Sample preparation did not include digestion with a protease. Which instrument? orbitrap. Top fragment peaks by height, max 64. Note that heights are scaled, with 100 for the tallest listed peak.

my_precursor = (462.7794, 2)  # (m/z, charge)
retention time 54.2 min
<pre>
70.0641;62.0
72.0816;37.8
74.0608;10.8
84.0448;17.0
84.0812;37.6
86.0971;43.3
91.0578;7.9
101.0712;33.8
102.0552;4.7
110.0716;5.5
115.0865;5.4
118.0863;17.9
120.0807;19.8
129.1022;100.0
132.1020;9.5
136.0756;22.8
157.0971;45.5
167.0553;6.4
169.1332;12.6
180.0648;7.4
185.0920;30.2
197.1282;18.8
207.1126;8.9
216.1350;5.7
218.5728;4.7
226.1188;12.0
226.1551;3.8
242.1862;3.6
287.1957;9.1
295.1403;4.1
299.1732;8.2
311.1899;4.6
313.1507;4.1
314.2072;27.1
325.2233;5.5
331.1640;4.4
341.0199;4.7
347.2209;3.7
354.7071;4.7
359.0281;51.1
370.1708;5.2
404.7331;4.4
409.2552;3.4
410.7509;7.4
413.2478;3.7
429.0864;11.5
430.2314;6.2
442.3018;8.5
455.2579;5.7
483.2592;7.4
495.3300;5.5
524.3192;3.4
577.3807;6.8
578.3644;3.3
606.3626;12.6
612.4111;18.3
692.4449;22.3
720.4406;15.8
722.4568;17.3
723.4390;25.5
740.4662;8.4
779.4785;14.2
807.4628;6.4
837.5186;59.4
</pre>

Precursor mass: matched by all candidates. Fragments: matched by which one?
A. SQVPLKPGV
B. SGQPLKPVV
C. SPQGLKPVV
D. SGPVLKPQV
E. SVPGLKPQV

It's C: SPQGLKPVV.

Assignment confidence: 0.99
Assignments:
- P immonium, 70.0641
- V immonium, 72.0816
- Q-NH3 immonium, 84.0448
- K-NH3 immonium, 84.0812
- L/I immonium, 86.0971
- Q immonium, 101.0712
- y1, 118.0863
- a2, 157.0971
- internal-PV-CO, 169.1332
- b2, 185.0920
- internal-PV, 197.1282
- internal-PQ, 226.1188
- internal-KP, 226.1551
- internal-LK, 242.1862
- b3-H2O, 295.1403
- internal-QGL, 299.1732
- b3, 313.1507
- y3, 314.2072
- internal-KPV, 325.2233
- b7^2+, 354.7071
- b4, 370.1708
- y8-NH3^2+, 410.7509
- y4, 442.3018
- a5, 455.2579
- b5, 483.2592
- internal-PQGLK, 524.3192
- y6, 612.4111
- y7-NH3, 723.4390
- y7, 740.4662
- y8, 837.5186